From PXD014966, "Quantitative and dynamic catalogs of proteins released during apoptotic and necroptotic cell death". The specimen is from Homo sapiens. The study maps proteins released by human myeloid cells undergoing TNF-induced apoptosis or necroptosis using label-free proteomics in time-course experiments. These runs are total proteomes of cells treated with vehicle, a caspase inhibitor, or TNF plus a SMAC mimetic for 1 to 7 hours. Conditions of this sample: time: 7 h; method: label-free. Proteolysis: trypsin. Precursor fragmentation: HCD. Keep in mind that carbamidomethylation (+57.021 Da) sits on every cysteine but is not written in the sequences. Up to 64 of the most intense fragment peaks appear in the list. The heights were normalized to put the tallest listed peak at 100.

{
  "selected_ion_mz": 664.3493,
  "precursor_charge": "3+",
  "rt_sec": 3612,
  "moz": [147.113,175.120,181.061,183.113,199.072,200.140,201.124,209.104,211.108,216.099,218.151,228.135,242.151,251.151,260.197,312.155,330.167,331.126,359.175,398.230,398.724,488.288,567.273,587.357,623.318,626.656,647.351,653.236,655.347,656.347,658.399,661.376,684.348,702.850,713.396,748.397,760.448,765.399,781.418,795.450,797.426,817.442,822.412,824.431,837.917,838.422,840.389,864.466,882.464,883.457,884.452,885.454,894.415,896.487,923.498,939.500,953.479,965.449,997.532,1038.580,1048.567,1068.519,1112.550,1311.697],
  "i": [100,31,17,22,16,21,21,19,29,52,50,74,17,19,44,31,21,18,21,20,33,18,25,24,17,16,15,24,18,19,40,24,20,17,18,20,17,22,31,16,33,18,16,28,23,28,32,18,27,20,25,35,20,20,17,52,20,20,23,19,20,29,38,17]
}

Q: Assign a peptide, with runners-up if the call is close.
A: INMAHLCIVGSHAVNGVAK
Assignment confidence: 99%
Other possibilities: none found

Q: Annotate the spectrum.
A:
y1	147.113
y2	218.151
y5	488.288
y6	587.357
y7	658.399
y8	795.450
y8^2	398.230
y10	939.500
y11	1038.580
y13	1311.697
y13^2	656.347
y15^2	781.418
y18^3	626.656
b2	228.135
b3	359.175
b5	567.273
b7	840.389
b8	953.479
b13^2	702.850
b16^2	837.917
y2-17	201.124
y9-18	864.466
y13-18^2	647.351
b2-17	211.108
a2	200.140
internal-AH	209.104
internal-HL	251.151
b16^2 isotope	838.422